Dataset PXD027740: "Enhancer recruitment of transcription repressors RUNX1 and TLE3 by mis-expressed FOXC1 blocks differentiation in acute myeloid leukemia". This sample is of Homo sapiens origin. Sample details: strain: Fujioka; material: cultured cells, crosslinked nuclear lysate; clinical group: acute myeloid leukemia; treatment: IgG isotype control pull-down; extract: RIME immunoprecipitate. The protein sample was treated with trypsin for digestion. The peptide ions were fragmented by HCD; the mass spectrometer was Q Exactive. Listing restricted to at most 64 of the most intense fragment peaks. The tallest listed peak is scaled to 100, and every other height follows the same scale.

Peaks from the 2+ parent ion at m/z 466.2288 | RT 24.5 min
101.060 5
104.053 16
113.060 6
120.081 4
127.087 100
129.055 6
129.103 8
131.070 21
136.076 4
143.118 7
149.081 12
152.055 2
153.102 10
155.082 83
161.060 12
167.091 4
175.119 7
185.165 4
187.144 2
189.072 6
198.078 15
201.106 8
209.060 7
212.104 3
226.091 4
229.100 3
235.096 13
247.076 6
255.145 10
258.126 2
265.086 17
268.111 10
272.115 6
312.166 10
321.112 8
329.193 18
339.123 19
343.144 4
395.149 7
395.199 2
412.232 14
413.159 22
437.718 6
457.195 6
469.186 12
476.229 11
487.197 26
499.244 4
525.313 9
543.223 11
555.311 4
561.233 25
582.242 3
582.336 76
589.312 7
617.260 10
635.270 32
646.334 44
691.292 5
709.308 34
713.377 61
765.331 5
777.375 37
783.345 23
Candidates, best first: {"GPMGLM(ox)GPR": "99%"}
Formula: C38H66N12O11S2; Bonds covered: 7 of 8; Cleavage: one end was not made by the enzyme
Labelled peaks:
101.060 5 unassigned
104.053 16 imm M
113.060 6 unassigned
120.081 4 unassigned
127.087 100 a2
129.055 6 unassigned
129.103 8 unassigned
131.070 21 unassigned
136.076 4 unassigned
143.118 7 unassigned
149.081 12 unassigned
152.055 2 unassigned
153.102 10 unassigned
155.082 83 b2
161.060 12 unassigned
167.091 4 unassigned
175.119 7 y1
185.165 4 unassigned
187.144 2 unassigned
189.072 6 unassigned
198.078 15 unassigned
201.106 8 unassigned
209.060 7 unassigned
212.104 3 unassigned
226.091 4 unassigned
229.100 3 unassigned
235.096 13 unassigned
247.076 6 unassigned
255.145 10 y2-NH3
258.126 2 a3
265.086 17 unassigned
268.111 10 b3-H2O
272.115 6 unassigned
312.166 10 y3-NH3
321.112 8 unassigned
329.193 18 y3
339.123 19 unassigned
343.144 4 b4
395.149 7 unassigned
395.199 2 unassigned
412.232 14 y4-CH4SO
413.159 22 unassigned
437.718 6 y8^2+
457.195 6 unassigned
469.186 12 unassigned
476.229 11 y4
487.197 26 unassigned
499.244 4 unassigned
525.313 9 y5-CH4SO
543.223 11 unassigned
555.311 4 unassigned
561.233 25 unassigned
582.242 3 unassigned
582.336 76 y6-CH4SO
589.312 7 y5
617.260 10 unassigned
635.270 32 unassigned
646.334 44 y6
691.292 5 unassigned
709.308 34 unassigned
713.377 61 y7-CH4SO
765.331 5 unassigned
777.375 37 y7
783.345 23 unassigned